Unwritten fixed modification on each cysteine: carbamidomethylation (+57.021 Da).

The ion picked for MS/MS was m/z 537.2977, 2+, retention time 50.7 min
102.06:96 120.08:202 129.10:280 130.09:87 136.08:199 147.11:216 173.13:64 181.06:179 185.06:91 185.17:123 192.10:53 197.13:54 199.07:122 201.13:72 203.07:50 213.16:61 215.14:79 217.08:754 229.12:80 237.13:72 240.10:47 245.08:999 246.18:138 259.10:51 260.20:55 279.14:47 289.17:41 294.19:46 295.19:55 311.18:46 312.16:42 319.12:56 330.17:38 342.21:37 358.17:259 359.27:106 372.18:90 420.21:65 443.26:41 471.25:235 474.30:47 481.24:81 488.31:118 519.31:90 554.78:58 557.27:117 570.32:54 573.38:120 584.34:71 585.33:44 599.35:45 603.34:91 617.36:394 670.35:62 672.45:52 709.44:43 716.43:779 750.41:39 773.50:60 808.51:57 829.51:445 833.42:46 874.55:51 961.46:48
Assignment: DEIVEELVK (very strong)
Modified residues: none
Molecular formula: C47H80N10O18
Matched intensity: 65%
Bonds covered: 7 of 8
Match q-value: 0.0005
Stretches of unproven order: D1-E2
Peak labels:
- 102.06: imm(E)
- 129.10: y_1-H2O
- 130.09: y_1-NH3
- 147.11: y_1
- 185.17: int IV-CO
- 201.13: int VE-CO
- 213.16: int IV
- 217.08: a_2
- 229.12: int VE
- 245.08: b_2
- 246.18: y_2
- 259.10: int EE
- 330.17: a_3
- 342.21: int EIV
- 358.17: b_3
- 359.27: y_3
- 372.18: int EEL
- 471.25: int EIVE
- 488.31: y_4
- 599.35: y_5-H2O
- 617.36: y_5
- 716.43: y_6
- 829.51: y_7
Looks chimeric with: DDNSAFGAYLHMGGR/3 at m/z 537.58, with y_3 289.17, y_4 420.21, y_5 557.27, y_6 670.35, y_7 833.42

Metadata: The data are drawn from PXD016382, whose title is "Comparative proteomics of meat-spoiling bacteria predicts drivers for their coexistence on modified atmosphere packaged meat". Experimental condition: material: bacterial cells; medium: meat simulation medium; time: exponential growth phase. Proteins were digested with trypsin. Tandem mass spectra were obtained on Q Exactive HF-X by means of HCD fragmentation.